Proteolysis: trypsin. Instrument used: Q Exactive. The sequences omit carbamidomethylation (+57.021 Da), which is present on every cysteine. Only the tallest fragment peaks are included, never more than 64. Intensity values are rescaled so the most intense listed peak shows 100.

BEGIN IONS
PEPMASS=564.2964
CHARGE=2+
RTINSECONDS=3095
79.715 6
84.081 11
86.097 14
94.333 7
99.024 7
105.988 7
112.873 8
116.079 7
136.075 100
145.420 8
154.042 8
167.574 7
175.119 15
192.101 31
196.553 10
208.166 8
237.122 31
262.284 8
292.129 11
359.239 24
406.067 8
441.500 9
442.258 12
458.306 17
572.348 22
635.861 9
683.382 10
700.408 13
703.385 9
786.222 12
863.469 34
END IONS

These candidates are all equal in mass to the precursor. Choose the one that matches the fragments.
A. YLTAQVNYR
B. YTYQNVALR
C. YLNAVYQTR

Choose B, YTYQNVALR. Matched b and y ions stand at 1 for A, 6 for B and 1 for C.

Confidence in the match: 99%
Peak annotations:
136.075,Imm-Y
863.469,y7
237.122,a2
359.239,y3
572.348,y5
458.306,y4
175.119,y1
86.097,Imm-L/I
700.408,y6
292.129,int YQ
683.382,y6-NH3